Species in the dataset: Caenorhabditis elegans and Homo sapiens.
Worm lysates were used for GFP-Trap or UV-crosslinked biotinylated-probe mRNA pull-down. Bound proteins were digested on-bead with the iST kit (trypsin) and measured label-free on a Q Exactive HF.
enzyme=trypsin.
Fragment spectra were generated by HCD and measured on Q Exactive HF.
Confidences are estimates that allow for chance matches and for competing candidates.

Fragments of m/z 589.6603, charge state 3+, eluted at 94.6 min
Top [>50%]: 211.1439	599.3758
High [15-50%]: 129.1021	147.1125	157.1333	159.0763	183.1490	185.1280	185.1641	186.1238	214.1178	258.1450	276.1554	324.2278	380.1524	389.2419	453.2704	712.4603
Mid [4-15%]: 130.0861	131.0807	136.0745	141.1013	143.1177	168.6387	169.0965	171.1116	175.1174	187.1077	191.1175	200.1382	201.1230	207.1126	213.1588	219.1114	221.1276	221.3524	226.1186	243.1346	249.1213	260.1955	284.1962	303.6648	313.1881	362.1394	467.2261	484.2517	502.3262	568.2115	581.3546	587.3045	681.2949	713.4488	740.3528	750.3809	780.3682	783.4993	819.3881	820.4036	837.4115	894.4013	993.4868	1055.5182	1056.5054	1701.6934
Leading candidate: TGTGK[Carbamidomethyl]TFSFAIPLIEK, probability 0.60 or [Carbamidomethyl]-TGTGKTFSFAIPLIEK, probability 0.10
Observed mass: 1765.959 Da
Ions assigned for the first candidate:
mz,ion
599.3758,y5
389.2419,y3
129.1021,y1-H2O
147.1125,y1
276.1554,y2
324.2278,int IPL
258.1450,y2-H2O
453.2704,int PLIE
159.0763,b2
712.4603,y6
130.0861,y1-NH3
1055.5182,b10
837.4115,b8
131.0807,a2
783.4993,y7
484.2517,b5-H2O
502.3262,y4
750.3809,b7